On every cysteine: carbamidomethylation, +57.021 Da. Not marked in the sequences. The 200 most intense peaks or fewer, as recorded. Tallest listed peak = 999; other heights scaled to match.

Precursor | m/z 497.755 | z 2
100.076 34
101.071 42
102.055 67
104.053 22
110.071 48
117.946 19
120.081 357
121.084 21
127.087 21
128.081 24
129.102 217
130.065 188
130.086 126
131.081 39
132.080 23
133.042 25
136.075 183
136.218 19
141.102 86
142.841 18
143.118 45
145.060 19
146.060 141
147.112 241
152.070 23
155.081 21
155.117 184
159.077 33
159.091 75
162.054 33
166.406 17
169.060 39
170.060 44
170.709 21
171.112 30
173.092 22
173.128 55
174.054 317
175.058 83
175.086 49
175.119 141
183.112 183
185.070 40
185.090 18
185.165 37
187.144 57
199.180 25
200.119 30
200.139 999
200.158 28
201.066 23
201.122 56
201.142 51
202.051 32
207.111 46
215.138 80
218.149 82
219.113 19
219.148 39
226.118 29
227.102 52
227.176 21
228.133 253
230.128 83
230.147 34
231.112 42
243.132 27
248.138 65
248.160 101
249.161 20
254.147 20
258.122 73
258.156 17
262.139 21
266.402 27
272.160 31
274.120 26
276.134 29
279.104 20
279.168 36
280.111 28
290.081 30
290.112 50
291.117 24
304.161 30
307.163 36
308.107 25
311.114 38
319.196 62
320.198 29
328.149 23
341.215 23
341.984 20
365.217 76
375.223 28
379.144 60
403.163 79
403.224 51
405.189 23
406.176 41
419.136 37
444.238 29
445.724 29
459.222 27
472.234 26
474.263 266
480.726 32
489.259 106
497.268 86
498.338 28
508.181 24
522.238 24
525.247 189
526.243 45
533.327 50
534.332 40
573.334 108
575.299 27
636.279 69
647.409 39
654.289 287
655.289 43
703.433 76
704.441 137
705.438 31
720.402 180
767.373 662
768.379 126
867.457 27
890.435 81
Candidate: NLIECFAK (low) or NIIECFAK (low)
I/L variants: identical fragment masses.
Fragment ions, taking the likeliest candidate:
Imm-E	102.055
Imm-F	120.081
Imm-F M+1	121.084
y1-H2O	129.102
y1-NH3	130.086
Imm-C(cam)	133.042
y1	147.112
a2	200.139
y2-NH3	201.122
y2	218.149
b2	228.133
b3	341.215
y3	365.217
internal CFA	379.144
internal IEC	403.163
internal ECFA	508.181
y4	525.247
y5-H2O	636.279
y5	654.289
y5 M+1	655.289
y6	767.373
y6 M+1	768.379

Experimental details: Derived from Marchantia polymorpha. Sample conditions: run type: fraction series; material: thallus with rhizoids; pooled conditions: Tak-1, Tak-2, Mpfer-1, Mpmri-1; extract: strong cation exchange fractionation; fraction: SCX fraction 8. Protease used: trypsin. Instrument and fragmentation method: Q Exactive Plus, HCD.